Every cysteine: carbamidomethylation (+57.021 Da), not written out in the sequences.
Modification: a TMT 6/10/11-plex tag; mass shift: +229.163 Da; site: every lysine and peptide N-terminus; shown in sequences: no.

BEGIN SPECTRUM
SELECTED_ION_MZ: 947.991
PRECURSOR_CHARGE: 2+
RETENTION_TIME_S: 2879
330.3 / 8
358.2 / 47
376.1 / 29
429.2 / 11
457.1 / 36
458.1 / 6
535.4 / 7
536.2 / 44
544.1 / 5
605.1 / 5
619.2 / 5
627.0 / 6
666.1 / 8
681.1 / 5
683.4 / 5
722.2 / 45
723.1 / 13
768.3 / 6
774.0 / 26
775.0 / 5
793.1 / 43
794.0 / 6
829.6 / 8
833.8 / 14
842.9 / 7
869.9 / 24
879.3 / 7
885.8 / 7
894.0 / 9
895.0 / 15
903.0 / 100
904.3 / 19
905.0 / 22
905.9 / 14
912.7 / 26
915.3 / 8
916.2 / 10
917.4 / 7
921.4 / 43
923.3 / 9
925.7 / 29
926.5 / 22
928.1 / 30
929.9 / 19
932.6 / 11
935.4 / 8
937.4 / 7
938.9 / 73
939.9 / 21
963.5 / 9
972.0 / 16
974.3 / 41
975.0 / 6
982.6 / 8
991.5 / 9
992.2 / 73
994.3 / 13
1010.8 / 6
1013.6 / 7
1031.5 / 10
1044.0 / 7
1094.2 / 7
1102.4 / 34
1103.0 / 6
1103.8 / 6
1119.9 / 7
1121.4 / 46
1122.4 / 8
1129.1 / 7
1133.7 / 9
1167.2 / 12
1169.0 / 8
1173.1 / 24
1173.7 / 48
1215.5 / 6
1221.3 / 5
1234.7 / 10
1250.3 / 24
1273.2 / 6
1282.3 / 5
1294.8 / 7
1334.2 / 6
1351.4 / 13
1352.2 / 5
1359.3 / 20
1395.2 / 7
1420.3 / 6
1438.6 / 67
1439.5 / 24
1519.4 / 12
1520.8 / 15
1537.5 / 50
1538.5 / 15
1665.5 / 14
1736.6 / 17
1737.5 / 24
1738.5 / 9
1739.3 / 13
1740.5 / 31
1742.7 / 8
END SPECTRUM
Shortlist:
1) QVSTEEAQAWCK (0.99)
Share of listed intensity explained: 49%; Backbone bonds with an ion: 11 of 11; Order taken from the database: none
Fragment annotation: {"376.1": "y1", "536.2": "y2", "722.2": "y3", "793.1": "y4", "921.4": "y5", "992.2": "y6", "1121.4": "y7", "1250.3": "y8", "1351.4": "y9", "1438.6": "y10", "1537.5": "y11", "358.2": "b1", "457.1": "b2", "544.1": "b3", "774.0": "b5", "974.3": "b7", "1102.4": "b8", "1359.3": "b10", "904.3": "y5-NH3", "1420.3": "y10-H2O", "627.0": "b4-H2O", "429.2": "a2", "938.9": "parent-H2O^2", "458.1": "b2 M+1", "723.1": "y3 M+1", "775.0": "b5 M+1", "794.0": "y4 M+1", "1122.4": "y7 M+1", "1439.5": "y10 M+1", "1538.5": "y11 M+1"}

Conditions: The sample is from Mus musculus. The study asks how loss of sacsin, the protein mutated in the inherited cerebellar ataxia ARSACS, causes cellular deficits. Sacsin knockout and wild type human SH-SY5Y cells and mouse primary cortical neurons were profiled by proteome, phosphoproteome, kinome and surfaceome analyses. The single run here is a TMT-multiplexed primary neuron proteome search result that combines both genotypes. Proteolytic enzyme: trypsin. Fragmented using CID. Fragments were measured at unit resolution, so match them within 0.5 m/z.